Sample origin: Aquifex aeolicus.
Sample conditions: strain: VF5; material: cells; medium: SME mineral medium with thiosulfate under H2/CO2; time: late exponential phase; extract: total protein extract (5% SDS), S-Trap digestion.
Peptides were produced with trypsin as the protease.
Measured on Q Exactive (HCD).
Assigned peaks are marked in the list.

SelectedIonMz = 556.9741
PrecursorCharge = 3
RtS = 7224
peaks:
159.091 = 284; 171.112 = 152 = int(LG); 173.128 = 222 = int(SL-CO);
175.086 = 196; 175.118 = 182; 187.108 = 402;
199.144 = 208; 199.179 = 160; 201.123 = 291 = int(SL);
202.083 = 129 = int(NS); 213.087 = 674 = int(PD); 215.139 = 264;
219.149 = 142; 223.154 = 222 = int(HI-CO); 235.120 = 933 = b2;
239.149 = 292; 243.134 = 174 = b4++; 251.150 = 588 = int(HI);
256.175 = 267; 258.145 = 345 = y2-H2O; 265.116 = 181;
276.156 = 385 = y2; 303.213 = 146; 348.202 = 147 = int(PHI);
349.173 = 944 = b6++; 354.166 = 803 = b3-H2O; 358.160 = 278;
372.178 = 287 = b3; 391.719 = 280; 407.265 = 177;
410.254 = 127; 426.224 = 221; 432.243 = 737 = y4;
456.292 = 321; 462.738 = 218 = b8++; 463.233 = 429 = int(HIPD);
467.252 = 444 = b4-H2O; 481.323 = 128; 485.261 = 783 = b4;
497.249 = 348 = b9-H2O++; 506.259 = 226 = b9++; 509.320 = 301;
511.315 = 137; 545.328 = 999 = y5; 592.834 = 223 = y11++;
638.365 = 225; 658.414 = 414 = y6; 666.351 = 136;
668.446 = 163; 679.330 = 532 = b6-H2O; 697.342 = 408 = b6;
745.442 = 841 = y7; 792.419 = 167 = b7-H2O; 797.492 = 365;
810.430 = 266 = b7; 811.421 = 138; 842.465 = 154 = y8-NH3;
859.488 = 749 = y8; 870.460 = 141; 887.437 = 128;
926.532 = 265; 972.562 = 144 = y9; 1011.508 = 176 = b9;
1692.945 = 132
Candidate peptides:
  HPHIPDINSLLGVEK, probability 99%
Calculated monoisotopic mass: 1667.8995 Da
Precursor error: +0.6 ppm
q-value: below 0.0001
Source protein: Uncharacterized protein (aq_336, O66668)
Position in protein: 43-57
Species: Aquifex aeolicus
Measured neutral mass: 1667.900 Da
Order not shown by the fragments: H1-P2, P5-D6, G12-V13, E14-K15